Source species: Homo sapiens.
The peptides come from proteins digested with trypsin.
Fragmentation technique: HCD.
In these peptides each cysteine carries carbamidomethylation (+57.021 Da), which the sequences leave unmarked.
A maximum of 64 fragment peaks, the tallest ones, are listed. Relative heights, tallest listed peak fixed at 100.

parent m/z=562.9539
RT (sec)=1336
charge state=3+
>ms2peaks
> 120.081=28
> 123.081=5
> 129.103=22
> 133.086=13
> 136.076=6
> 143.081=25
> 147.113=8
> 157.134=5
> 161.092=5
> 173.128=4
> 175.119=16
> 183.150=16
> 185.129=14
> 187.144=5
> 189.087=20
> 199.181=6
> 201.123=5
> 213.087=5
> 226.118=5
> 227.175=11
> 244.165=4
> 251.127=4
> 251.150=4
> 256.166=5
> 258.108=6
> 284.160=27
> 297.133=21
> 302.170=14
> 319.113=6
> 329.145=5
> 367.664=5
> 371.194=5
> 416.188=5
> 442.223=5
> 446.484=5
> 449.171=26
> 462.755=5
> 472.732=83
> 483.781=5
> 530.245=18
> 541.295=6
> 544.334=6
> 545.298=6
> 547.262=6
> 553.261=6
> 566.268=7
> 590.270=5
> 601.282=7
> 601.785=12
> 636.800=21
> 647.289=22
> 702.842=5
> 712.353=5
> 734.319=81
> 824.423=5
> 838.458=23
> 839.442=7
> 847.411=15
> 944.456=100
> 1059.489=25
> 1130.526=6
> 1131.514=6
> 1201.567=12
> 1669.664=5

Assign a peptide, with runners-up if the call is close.
TSILAAAN[Deamidated]PISGHYDR, 99%

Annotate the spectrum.
y8 (944.456), y8^2+ (472.732), y6 (734.319), b3-H2O (284.160), y9 (1059.489), internal AA (143.081), y5 (647.289), y12^2+ (636.800), b2 (189.087), y9^2+ (530.245), y1 (175.119), y7 (847.411), b3 (302.170), internal LA (185.129), y11 (1201.567), internal IL (227.175), y11^2+ (601.282), internal IL-CO (199.181), y10 (1130.526), internal AAN[Deamidated] (258.108), imm. Y (136.076), internal AAAN[Deamidated] (329.145), y6^2+ (367.664), y4 (590.270), a2 (161.092), internal LA-CO (157.134), internal LAA (256.166), internal SI (201.123), internal N[Deamidated]P (213.087), internal SI-CO (173.128)

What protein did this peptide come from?
DNA replication licensing factor MCM6 (MCM6, Q14566), residues 497 to 512.

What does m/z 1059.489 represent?
What appears at m/z 1059.489 is y9, namely the last 9 residues (NPISGHYDR), charge 1+.

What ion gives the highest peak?
The ion at m/z 944.456 is y8, corresponding to the last 8 residues (PISGHYDR), charge 1+.